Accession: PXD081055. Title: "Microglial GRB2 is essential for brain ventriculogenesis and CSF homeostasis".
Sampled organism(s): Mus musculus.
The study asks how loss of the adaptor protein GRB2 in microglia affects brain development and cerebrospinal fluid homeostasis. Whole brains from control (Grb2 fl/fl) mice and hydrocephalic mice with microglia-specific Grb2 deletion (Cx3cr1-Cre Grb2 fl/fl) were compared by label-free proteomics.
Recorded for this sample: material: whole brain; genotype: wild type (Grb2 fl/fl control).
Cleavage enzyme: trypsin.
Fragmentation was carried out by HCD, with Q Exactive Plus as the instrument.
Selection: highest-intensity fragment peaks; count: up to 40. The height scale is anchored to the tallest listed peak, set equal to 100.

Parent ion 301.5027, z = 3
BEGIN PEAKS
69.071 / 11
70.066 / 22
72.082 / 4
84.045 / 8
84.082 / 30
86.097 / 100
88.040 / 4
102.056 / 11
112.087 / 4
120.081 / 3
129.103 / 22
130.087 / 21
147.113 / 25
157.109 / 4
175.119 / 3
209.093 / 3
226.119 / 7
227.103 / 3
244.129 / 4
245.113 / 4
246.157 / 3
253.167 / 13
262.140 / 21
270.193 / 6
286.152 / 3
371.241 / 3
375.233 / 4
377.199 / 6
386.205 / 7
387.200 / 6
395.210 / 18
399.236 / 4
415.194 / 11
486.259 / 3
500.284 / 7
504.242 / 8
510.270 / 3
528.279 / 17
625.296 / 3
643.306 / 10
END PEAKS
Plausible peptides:
1. IREEIDK (confidence 90%)
Mods: none
Calculated monoisotopic mass: 901.4869 Da
Bond coverage: 6 of 6
Residues the ladder does not order: none
Marked peaks:
E-H2O immonium: 84.045
K-NH3 immonium: 84.082
L/I immonium: 86.097
D immonium: 88.040
E immonium: 102.056
R-NH3 immonium: 112.087
y1-H2O: 129.103
y1-NH3: 130.087
y1: 147.113
y2-H2O: 244.129
y2-NH3: 245.113
b2-NH3: 253.167
y2: 262.140
b2: 270.193
internal-RE: 286.152
a3: 371.241
y6-H2O++: 386.205
y6++: 395.210
b3: 399.236
internal-REE: 415.194
y4-H2O: 486.259
a4: 500.284
b4-H2O: 510.270
b4: 528.279